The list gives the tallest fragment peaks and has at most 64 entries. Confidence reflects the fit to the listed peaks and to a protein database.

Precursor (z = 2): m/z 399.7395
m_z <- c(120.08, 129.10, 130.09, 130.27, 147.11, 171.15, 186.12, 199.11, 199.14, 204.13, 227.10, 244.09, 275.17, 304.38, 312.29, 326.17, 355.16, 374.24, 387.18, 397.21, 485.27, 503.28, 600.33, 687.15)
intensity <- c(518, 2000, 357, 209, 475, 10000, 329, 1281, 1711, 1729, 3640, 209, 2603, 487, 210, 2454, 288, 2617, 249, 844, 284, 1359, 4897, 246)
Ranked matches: {"VVPEVAGK": "near certain"}
Mods: none
Chemical formula: C36H63N9O11
Calculated mass: 797.4647 Da
Explained intensity: 94%
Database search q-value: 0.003
Observed mass: 797.464 Da
Annotated peaks: 147.11 (y1); 204.13 (y2); 275.17 (y3); 374.24 (y4); 503.28 (y5); 600.33 (y6); 199.14 (b2); 129.10 (y1-18); 130.09 (y1-17); 186.12 (y2-18); 485.27 (y5-18); 171.15 (a2); 199.11 (int(PE-28)); 227.10 (int(PE)); 326.17 (int(VPE)); 397.21 (int(PEVA))

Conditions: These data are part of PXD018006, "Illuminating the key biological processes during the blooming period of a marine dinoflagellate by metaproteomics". Organism(s): Prorocentrum donghaiense. The sample: material: cells (field phytoplankton); setting: coastal sea, dinoflagellate bloom area; extract: tryptic peptides, high-pH reversed-phase fraction. Digestion protease: trypsin. Fragment spectra were generated by HCD and measured on Q Exactive HF.